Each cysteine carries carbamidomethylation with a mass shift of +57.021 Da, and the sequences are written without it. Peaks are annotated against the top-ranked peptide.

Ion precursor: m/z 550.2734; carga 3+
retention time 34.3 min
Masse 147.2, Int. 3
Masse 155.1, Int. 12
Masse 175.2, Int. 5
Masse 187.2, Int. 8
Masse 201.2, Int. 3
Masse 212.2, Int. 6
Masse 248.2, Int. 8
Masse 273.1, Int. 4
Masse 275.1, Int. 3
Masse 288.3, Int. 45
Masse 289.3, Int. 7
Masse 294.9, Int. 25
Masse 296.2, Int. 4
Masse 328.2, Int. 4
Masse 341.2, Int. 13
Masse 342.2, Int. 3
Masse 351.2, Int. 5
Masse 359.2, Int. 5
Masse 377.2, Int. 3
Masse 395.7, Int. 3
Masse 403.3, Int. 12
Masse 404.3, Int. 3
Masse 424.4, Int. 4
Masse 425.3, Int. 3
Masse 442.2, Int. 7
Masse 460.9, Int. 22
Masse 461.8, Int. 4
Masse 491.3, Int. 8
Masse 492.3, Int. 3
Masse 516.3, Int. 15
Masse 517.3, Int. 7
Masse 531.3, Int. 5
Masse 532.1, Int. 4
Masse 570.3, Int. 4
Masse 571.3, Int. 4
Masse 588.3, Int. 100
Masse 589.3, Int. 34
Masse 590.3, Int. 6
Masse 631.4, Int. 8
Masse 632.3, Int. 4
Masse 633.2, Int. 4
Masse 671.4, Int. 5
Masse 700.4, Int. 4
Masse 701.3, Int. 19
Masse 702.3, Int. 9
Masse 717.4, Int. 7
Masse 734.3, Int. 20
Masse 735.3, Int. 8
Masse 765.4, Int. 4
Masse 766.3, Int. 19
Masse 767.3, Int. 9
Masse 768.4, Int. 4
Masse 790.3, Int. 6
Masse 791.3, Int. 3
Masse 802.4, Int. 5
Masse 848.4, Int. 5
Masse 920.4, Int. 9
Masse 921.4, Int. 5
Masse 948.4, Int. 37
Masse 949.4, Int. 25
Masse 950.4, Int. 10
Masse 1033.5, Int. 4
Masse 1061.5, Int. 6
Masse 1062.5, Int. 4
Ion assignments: y1 147.2 | y8 948.4 | b6 701.3 | y5++ or b5++ 294.9 | y5 or b5 588.3 | b6 isotope 702.3 | y8 isotope 949.4
First choice: DDIEDICISAIKEK (confidence 0.90)
Theoretical neutral mass: 1647.8026 Da
Mass error: -2.5 ppm
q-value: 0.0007
Protein match: Dynein axonemal heavy chain 8 (DNAH8, Q96JB1)
Species: Homo sapiens
Neutral mass: 1647.798 Da
Residues the ladder does not order: D1-I6, C7-E13

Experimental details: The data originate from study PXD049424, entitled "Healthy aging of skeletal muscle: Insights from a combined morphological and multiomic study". Derived from Homo sapiens. Label-free proteomic profiling of healthy human skeletal muscle biopsies from two groups, to describe molecular differences in muscle under physiological conditions. The proteomes of the two groups were compared as part of a combined morphological, transcriptomic and proteomic study. Recorded for this sample: material: skeletal muscle biopsy; clinical group: healthy (no neuromuscular disorder); extract: whole tissue protein lysate, tryptic digest. Peptides were produced with trypsin as the protease. Which instrument and fragmentation? Orbitrap Fusion Lumos and HCD. Fragment m/z values are accurate only to about 0.5.